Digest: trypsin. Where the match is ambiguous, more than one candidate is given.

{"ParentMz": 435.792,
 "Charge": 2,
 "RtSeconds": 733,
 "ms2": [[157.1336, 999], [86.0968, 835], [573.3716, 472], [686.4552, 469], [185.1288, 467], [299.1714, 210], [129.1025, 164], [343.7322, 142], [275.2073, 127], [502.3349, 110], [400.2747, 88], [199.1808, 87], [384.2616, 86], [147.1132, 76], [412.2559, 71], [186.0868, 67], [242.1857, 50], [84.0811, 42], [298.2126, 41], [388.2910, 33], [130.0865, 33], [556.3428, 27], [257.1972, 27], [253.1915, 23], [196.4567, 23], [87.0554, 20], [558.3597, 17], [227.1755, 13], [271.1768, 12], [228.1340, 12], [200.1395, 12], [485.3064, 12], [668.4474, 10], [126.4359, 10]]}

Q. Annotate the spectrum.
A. y1 at 147.1132, y2 at 275.2073, y3 at 388.2910, y4 at 502.3349, y5 at 573.3716, y6 at 686.4552, y6++ at 343.7322, y7++ at 400.2747, b2 at 185.1288, b3 at 298.2126, y1-H2O at 129.1025, y1-NH3 at 130.0865, y2-H2O at 257.1972, y4-NH3 at 485.3064, y5-NH3 at 556.3428, a2 at 157.1336, int. AN at 186.0868, int. LI-CO at 199.1808, int. NI-CO at 200.1395, int. LI at 227.1755, int. NI at 228.1340, int. IK at 242.1857, int. IAN at 299.1714, int. LIAN at 412.2559, K-NH3 immonium at 84.0811, L/I immonium at 86.0968, N immonium at 87.0554

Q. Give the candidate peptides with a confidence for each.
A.
1. ALIANIKK, 99%

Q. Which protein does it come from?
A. 60S ribosomal protein L6 (SMACR_04364, A0A8S9A6G8), residues 170 to 177.

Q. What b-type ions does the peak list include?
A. b2 and b3.

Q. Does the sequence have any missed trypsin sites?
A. missed=1; after K7.

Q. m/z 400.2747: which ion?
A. m/z 400.2747 is y7++: the last 7 residues (LIANIKK), charge 2+.